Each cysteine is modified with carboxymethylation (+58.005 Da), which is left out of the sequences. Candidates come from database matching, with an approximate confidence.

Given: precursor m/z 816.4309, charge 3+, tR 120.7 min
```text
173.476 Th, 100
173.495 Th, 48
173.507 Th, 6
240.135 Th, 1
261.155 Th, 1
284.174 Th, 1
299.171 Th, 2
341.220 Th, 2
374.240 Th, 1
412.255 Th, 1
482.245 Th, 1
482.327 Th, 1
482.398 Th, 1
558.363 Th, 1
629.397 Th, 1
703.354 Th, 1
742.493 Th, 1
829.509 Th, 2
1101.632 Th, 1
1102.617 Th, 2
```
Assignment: ALNLFQGSVEDTAGSQSLAALLNK
Est. probability: 0.90
Mods: none | Molecular formula: C106H175N29O37 | Theoretical neutral mass: 2446.2704 Da | Mass error: +0.2 ppm | Bond coverage: 9 of 23 | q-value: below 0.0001 | Neutral mass: 2446.271 Da | Order taken from the database: A1-N3, F5-A13, G14-Q16, A20-L21, N23-K24
What each peak is:
```text
173.476 Th, 100 = ?
173.495 Th, 48 = ?
173.507 Th, 6 = ?
240.135 Th, 1 = ?
261.155 Th, 1 = y2
284.174 Th, 1 = ?
299.171 Th, 2 = b3
341.220 Th, 2 = ?
374.240 Th, 1 = y3
412.255 Th, 1 = b4
482.245 Th, 1 = ?
482.327 Th, 1 = ?
482.398 Th, 1 = ?
558.363 Th, 1 = y5
629.397 Th, 1 = y6
703.354 Th, 1 = ?
742.493 Th, 1 = y7
829.509 Th, 2 = y8
1101.632 Th, 1 = y11
1102.617 Th, 2 = ?
```

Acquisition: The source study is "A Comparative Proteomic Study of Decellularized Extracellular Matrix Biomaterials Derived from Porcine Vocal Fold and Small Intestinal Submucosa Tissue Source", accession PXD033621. Sampled organism(s): Sus scrofa. The sample: material: vocal fold; treatment: decellularized. For digestion, trypsin was used. Analysis was carried out on Orbitrap Fusion.